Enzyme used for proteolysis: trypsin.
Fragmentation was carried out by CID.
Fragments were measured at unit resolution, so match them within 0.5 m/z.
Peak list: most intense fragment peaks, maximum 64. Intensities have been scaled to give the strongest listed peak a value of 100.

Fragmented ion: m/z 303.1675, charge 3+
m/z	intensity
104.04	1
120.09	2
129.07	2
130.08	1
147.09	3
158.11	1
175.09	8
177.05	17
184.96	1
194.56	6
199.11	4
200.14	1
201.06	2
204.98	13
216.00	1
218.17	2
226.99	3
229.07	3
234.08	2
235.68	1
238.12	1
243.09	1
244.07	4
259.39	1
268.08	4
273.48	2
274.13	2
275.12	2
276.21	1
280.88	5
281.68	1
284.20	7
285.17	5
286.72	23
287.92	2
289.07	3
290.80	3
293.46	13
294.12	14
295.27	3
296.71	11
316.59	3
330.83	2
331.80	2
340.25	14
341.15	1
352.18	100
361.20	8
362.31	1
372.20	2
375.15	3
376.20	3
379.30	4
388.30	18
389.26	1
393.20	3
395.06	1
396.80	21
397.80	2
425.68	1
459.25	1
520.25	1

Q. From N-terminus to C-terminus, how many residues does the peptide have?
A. 8 amino acid residues.

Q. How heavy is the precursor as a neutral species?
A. The m/z less the proton mass (1.00728), all multiplied by 3, is 906.481 Da.

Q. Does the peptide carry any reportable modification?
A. Negative.

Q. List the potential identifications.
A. GFAEDLKK - confident, 98%

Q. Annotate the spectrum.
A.
120.09 → Imm-F
147.09 → y1
177.05 → a2
204.98 → b2
275.12 → y2
352.18 → y6(2+)
388.30 → y3
389.26 → y3 iso1

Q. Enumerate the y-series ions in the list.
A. y1, y2, y3 and y6.

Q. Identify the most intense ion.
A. Peak m/z 352.18 -> y6(2+): the last 6 residues (AEDLKK), charge 2+.

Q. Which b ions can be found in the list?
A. b2.

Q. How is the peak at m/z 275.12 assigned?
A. At m/z 275.12 the ion is y2, which denotes the last 2 residues (KK), charge 1+.